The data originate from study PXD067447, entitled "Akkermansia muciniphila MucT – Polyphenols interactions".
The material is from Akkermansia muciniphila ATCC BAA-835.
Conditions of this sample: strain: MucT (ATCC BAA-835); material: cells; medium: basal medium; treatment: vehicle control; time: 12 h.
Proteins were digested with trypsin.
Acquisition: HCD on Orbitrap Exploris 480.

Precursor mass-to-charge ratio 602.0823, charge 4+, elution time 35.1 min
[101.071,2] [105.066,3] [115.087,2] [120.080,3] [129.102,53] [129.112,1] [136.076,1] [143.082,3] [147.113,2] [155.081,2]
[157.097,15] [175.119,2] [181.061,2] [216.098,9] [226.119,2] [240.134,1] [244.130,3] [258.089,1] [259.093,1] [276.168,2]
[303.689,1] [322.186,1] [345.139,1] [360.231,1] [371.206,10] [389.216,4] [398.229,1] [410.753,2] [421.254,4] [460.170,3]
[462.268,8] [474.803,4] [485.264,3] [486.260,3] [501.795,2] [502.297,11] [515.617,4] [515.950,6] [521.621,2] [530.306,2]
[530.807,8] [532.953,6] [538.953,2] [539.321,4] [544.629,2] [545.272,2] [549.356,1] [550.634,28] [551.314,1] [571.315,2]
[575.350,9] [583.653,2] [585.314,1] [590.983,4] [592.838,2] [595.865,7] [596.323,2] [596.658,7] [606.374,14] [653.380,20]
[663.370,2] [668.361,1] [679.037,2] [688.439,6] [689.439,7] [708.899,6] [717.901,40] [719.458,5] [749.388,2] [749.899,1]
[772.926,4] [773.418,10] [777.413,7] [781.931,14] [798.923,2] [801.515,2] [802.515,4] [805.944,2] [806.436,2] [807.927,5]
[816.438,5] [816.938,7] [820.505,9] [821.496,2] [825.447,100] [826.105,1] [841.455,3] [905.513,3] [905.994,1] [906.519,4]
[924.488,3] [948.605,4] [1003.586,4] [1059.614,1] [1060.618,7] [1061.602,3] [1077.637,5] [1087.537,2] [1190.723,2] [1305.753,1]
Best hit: RVDPQKALASMGVKFPEGSFIK, probable
Elemental formula: C109H177N29O30S
Error: +2.7 ppm
Cleavages seen: 9 of 21
Source protein: Type II and III secretion system protein (Amuc_1638, B2UM14)
Position in protein: 404-425
Residues the ladder does not order: R1-D3, P4-Q5, A9-K14, P16-E17, G18-I21
Assignments: {"101.071": "Q immonium", "120.080": "b2-NH3²⁺", "129.102": "y1-H2O", "129.112": "a1", "147.113": "y1", "226.119": "b4-NH3²⁺", "276.168": "y5²⁺", "371.206": "b3", "389.216": "y7²⁺", "398.229": "b7²⁺", "551.314": "y5", "596.323": "b5", "668.361": "b13-H2O²⁺", "679.037": "y19³⁺", "749.388": "y14²⁺", "777.413": "y7", "805.944": "y15²⁺", "806.436": "b15-NH3²⁺", "841.455": "y16²⁺", "905.513": "y17²⁺", "924.488": "y8"}
Apparently also in the isolation window: GVSQEDIEKTLGKVFR (3+), giving b2 157.097, y1 175.119, b3 244.130, y3 421.254, y4 549.356, y5 606.374, y6 719.458, y7 820.505, y8 948.605, b10 1087.537, y11 1305.753